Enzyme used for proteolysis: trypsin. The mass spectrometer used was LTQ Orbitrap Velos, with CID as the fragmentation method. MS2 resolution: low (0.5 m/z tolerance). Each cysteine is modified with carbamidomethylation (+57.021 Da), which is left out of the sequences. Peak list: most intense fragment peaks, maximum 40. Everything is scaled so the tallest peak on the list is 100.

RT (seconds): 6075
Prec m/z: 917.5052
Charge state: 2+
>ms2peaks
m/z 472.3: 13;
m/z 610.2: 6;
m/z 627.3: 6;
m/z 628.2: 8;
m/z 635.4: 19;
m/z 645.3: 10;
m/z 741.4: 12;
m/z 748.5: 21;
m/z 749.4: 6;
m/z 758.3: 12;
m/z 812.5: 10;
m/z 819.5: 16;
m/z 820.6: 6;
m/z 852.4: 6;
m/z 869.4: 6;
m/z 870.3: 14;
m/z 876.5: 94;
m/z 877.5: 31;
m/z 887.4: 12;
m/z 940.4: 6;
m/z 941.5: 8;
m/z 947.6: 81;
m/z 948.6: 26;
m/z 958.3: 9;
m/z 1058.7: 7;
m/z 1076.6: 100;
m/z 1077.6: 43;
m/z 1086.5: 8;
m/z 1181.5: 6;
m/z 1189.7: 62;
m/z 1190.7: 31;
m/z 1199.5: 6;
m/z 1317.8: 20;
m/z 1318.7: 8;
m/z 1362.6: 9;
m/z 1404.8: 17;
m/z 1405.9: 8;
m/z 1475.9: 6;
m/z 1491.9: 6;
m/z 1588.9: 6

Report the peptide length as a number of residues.
Residues: 17.

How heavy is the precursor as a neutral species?
1832.996 Da, which is the difference m/z − 1.00728 multiplied by 2.

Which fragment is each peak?
472.3 y4, 635.4 y5 +Y, 748.5 y6 +L, 819.5 y7 +A, 876.5 y8 +G, 947.6 y9 +A, 1076.6 y10 +E, 1189.7 y11 +L, 1317.8 y12 +Q, 1404.8 y13 +S, 1491.9 y14 +S, 645.3 b6, 758.3 b7 +L, 887.4 b8 +E, 958.3 b9 +A, 1086.5 b11 +GA, 1199.5 b12 +L, 1362.6 b13 +Y, 1475.9 b14 +L, 1058.7 y10-H2O, 627.3 b6-H2O, 628.2 b6-NH3, 741.4 b7-NH3, 869.4 b8-H2O, 870.3 b8-NH3, 940.4 b9-H2O, 941.5 b9-NH3, 1181.5 b12-H2O, 749.4 y6 isotope, 820.6 y7 isotope, 877.5 y8 isotope, 948.6 y9 isotope, 1077.6 y10 isotope, 1190.7 y11 isotope, 1318.7 y12 isotope, 1405.9 y13 isotope

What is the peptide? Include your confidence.
LDNSSQLEAGALYLLVK 99%

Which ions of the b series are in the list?
b6, b7, b8, b9, b11, b12, b13 and b14.